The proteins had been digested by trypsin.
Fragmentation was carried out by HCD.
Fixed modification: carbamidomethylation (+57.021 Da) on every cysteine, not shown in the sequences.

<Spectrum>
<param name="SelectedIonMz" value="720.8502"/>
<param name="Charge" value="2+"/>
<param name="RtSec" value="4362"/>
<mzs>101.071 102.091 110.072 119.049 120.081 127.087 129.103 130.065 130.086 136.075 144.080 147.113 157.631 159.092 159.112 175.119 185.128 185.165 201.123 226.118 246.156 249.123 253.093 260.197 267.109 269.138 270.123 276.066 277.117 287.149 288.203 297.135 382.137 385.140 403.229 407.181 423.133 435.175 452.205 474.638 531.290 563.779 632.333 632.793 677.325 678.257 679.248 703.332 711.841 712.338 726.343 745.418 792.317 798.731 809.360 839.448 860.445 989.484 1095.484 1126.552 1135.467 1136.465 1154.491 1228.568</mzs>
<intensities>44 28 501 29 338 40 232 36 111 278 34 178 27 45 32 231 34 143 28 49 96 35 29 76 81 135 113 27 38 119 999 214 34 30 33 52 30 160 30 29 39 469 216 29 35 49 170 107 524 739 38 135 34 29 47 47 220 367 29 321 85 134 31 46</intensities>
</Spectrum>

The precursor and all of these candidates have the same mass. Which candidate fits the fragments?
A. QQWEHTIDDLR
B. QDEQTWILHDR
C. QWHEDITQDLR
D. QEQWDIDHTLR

The peptide is QWHEDITQDLR (C).

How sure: 99%
Assigned peaks: 101.071 [a1], 110.072 [imm H], 159.092 [imm W], 175.119 [y1], 267.109 [int HE], 287.149 [a2], 288.203 [y2], 297.135 [b2-18], 382.137 [int HED], 403.229 [y3], 435.175 [b3-17], 452.205 [b3], 531.290 [y4], 563.779 [y9^2+], 632.333 [y5], 678.257 [b5-18], 679.248 [b5-17], 711.841 [p-18^2+], 712.338 [p-17^2+], 745.418 [y6], 792.317 [b6-17], 809.360 [b6], 860.445 [y7], 989.484 [y8], 1126.552 [y9], 1135.467 [b9-18], 1136.465 [b9-17]